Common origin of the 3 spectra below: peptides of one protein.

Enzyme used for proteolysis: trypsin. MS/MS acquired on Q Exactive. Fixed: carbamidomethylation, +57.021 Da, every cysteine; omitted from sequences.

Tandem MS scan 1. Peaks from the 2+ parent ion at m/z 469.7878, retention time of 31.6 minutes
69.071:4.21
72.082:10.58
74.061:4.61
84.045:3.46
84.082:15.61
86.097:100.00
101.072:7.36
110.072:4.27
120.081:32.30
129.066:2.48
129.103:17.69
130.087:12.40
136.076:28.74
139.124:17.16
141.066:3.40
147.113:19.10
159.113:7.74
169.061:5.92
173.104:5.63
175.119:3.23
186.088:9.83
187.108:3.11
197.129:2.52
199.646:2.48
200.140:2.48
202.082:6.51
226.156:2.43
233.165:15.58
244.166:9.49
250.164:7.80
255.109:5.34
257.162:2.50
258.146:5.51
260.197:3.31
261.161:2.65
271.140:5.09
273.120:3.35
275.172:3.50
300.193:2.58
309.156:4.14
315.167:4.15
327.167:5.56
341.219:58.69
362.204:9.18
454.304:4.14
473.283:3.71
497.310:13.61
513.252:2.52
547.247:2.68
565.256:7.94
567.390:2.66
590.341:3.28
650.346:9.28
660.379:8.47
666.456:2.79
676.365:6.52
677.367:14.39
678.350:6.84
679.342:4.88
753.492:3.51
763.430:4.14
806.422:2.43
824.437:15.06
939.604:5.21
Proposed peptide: ANSVIIPPK (confidence 0.99)
Peak annotations: 147.113 [y1 +K], 244.166 [y2 +P], 341.219 [y3 +P], 454.304 [y4 +I], 567.390 [y5 +I], 666.456 [y6 +V], 753.492 [y7 +S], 186.088 [b2 +AN], 273.120 [b3 +S], 129.103 [y1-18], 130.087 [y1-17], 226.156 [y2-18], 169.061 [b2-17], 255.109 [b3-18], 159.113 [internal-SV-28], 187.108 [internal-SV], 202.082 [internal-NS], 300.193 [internal-SVI], 72.082 [Imm-V], 84.082 [Imm-K-17], 86.097 [Imm-L/I]

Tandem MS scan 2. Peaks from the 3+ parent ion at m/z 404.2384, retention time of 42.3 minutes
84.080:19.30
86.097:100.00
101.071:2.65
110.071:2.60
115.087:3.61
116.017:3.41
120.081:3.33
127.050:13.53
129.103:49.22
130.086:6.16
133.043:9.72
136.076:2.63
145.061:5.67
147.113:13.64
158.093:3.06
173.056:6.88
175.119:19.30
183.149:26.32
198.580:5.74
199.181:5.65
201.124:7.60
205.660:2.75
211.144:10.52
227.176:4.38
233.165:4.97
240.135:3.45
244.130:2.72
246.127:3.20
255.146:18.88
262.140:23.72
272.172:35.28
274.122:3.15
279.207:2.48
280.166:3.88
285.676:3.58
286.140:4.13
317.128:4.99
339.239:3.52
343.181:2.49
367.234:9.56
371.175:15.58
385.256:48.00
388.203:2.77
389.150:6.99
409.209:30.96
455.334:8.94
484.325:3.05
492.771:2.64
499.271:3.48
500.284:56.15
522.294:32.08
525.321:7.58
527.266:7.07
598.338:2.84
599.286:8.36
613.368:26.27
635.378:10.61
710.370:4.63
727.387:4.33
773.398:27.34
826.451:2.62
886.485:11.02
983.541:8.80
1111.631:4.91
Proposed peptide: VKPICLDIPR (confidence 0.99)
Peak annotations: 175.119 [y1 +R], 272.172 [y2 +P], 385.256 [y3 +I], 500.284 [y4 +D], 613.368 [y5 +L], 773.398 [y6 +C], 886.485 [y7 +I], 983.541 [y8 +P], 1111.631 [y9 +K], 598.338 [b5], 826.451 [b7 +LD], 158.093 [y1-17], 255.146 [y2-17], 211.144 [b2-17], 246.127 [internal-IC-28], 274.122 [internal-IC], 339.239 [internal-KPI], 371.175 [internal-PIC], 389.150 [internal-CLD], 499.271 [internal-KPIC], 599.286 [internal-PICLD], 84.080 [Imm-K-17], 86.097 [Imm-L/I], 133.043 [Imm-C(cam)]
Probably mixed in: GDILFDK (2+, m/z 404.22): 147.113 [y1], 173.056 [b2], 262.140 [y2], 286.140 [b3], 409.209 [y3], 522.294 [y4], 635.378 [y5]

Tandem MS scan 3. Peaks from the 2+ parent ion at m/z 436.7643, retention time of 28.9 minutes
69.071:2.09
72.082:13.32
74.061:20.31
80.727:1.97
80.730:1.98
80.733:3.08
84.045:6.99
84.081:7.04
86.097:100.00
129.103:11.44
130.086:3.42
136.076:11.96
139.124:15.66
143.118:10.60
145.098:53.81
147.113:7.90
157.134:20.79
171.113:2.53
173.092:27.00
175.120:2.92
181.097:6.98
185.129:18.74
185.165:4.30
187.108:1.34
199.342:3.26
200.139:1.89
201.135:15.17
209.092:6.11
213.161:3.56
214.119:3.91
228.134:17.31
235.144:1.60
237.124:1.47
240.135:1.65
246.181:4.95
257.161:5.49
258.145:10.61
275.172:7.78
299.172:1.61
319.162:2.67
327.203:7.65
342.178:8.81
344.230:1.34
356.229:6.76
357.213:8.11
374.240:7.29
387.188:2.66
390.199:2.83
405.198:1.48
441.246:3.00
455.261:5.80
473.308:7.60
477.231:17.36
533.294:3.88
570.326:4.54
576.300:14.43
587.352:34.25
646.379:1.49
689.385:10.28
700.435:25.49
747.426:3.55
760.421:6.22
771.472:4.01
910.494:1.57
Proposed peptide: TAINVQVK (confidence 0.99)
Peak annotations: 147.113 [y1 +K], 246.181 [y2 +V], 374.240 [y3 +Q], 473.308 [y4 +V], 587.352 [y5 +N], 700.435 [y6 +I], 771.472 [y7 +A], 173.092 [b2 +TA], 129.103 [y1-18], 130.086 [y1-17], 356.229 [y3-18], 357.213 [y3-17], 570.326 [y5-17], 74.061 [a1], 145.098 [a2], 200.139 [internal-IN-28], 214.119 [internal-NV], 228.134 [internal-IN], 299.172 [internal-AIN], 327.203 [internal-INV], 342.178 [internal-NVQ], 441.246 [internal-NVQV], 455.261 [internal-INVQ], 72.082 [Imm-V], 84.045 [Imm-Q-17], 84.081 [Imm-K-17], 86.097 [Imm-L/I]
Probably mixed in: LAIVSDQK (2+, m/z 437.26): 185.129 [b2], 275.172 [y2], 390.199 [y3], 477.231 [y4], 576.300 [y5], 689.385 [y6], 760.421 [y7]

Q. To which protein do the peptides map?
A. Restriction endonuclease type IV Mrr domain-containing protein (TPHV1_130022, A0A0B7GQX1, Treponema phagedenis).

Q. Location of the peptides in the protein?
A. VKPICLDIPR (174-183), ANSVIIPPK (264-272), TAINVQVK (294-301).

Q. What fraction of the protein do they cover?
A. 27 of 378 residues, which is 7%.